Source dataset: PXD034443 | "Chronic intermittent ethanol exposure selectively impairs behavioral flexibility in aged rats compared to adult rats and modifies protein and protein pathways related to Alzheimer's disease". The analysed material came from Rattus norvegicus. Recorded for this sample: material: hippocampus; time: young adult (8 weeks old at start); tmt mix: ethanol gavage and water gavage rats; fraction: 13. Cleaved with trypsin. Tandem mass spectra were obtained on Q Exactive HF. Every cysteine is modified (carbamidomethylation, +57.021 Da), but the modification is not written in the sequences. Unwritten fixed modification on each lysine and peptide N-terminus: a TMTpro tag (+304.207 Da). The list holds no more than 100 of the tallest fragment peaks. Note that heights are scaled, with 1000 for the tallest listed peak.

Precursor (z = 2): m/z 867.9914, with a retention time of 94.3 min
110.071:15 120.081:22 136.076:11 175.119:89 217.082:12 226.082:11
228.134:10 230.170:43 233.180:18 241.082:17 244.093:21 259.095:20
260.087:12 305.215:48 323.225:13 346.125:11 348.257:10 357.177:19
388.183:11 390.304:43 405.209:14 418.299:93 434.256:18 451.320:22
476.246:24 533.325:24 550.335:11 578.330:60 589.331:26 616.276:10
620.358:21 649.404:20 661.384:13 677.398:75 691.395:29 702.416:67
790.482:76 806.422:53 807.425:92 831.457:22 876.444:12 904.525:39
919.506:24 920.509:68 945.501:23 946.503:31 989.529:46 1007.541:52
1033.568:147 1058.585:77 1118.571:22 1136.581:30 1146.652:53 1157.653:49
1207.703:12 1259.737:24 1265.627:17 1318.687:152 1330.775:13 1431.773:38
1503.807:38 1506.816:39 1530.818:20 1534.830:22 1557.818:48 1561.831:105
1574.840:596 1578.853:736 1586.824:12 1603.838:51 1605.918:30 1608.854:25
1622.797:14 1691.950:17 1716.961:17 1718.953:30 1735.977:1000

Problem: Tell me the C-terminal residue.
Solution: Arginine (R)

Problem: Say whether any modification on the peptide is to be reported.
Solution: No, nothing to report.

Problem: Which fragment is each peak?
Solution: 175.119: y1, 405.209: y3, 476.246: y4, 589.331: y5, 702.416: y6, 831.457: y7, 945.501: y8, 1058.585: y9, 1157.653: y10, 418.299: b1, 578.330: b2, 677.398: b3, 790.482: b4, 904.525: b5, 1033.568: b6, 1146.652: b7, 1259.737: b8, 1330.775: b9, 388.183: y3-NH3, 390.304: a1, 550.335: a2, 649.404: a3, 357.177: internal-LNE, 305.215: intact tag

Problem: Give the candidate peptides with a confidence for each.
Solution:
1. LCVLNEILATER (99%)

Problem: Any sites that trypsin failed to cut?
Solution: No, none.

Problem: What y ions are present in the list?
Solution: y1, y3, y4, y5, y6, y7, y8, y9 and y10.

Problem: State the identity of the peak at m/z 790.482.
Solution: At m/z 790.482: b4, corresponding to the first 4 residues (LCVL), charge 1+.

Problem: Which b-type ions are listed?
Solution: b1, b2, b3, b4, b5, b6, b7, b8 and b9.